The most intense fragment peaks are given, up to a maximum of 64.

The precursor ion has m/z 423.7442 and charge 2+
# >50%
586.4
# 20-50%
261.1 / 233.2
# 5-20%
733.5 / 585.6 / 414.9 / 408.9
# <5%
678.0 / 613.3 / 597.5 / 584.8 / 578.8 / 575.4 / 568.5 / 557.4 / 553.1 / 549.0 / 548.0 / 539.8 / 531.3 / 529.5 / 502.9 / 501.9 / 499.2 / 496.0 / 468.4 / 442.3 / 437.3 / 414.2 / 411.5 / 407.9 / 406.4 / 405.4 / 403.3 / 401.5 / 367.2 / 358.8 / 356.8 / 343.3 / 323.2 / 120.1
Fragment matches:
233.2  a2
261.1  b2
367.2  y7++
405.4  b4
406.4  b4 M+1
414.9  precursor-H2O++
529.5  y5
586.4  y6
733.5  y7
Peptide matches:
1. LFGSVSTK[Label:13C(6)15N(2)] 99%
Modified residues: a heavy SILAC label on K8
Elemental formula: C32[13C]6H63N7[15N]2O12
Calculated mass: 845.4738 Da
Explained intensity: 74%
Bond coverage: 4 of 7
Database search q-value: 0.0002
Residues the ladder does not order: V5-K8

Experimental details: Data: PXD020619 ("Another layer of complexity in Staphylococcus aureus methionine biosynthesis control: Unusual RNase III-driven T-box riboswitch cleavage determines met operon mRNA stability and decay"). The sample comes from Staphylococcus aureus subsp. aureus str. Newman. The digesting enzyme was trypsin. Ion dissociation was performed by CID. Fragment tolerance: 0.5 m/z.